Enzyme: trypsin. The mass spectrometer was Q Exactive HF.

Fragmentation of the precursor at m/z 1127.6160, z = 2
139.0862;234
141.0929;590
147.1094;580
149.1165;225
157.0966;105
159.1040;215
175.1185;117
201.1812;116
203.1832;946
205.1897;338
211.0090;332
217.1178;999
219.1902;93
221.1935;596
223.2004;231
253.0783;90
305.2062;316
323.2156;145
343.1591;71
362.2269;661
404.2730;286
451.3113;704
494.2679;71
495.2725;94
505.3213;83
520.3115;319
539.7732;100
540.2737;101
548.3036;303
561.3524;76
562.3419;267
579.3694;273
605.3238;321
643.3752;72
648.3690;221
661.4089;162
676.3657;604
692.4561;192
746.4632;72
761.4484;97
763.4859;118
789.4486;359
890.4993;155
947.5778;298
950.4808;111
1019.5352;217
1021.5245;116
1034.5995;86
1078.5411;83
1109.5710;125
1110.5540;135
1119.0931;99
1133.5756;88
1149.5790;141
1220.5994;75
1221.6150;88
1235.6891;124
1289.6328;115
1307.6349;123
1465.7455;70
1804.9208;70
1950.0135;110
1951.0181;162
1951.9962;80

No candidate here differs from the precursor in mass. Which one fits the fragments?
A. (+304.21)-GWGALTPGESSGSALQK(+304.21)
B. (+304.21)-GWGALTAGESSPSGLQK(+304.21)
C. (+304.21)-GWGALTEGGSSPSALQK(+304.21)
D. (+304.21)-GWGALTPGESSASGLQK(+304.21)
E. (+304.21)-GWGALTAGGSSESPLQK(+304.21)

C. How many b and y ions match? 10 for A, 9 for B, 17 for C, 9 for D and 10 for E.

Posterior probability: 99%
Ion assignments:
ion	m/z
tag ion	305.21
internal SPSA	343.16
b1	362.23
y1	451.31
a2	520.31
b2	548.30
y2-NH3	562.34
y2	579.37
b3	605.32
a4	648.37
b4	676.37
y3	692.46
y4-NH3	746.46
a5	761.45
y4	763.49
b5	789.45
b6	890.50
y6	947.58
b7	1019.54
y7	1034.60
precursor-NH3++	1119.09
b9	1133.58
b10	1220.60
y10	1235.69
b11-H2O	1289.63
b11	1307.63
y12	1465.75